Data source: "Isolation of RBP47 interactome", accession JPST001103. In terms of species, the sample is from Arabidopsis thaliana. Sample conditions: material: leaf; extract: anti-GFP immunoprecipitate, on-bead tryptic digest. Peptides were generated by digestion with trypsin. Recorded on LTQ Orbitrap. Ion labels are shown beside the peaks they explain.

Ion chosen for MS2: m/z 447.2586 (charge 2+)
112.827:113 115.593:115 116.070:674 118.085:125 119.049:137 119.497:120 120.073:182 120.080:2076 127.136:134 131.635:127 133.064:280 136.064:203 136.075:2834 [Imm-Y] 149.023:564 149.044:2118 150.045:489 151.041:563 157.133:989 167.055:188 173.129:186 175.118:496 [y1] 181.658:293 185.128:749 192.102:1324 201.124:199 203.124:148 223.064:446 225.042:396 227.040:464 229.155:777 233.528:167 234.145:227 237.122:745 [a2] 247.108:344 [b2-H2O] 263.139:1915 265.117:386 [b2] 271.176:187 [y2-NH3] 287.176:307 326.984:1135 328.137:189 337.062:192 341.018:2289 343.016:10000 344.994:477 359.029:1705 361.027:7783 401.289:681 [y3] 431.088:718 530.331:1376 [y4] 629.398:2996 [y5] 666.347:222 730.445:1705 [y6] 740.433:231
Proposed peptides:
1. YTVELLR, 0.99
Modifications: none | Elemental formula: C41H68N10O12 | Calculated mass: 892.5018 Da | Error: +0.9 ppm | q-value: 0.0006 | Neutral mass: 892.503 Da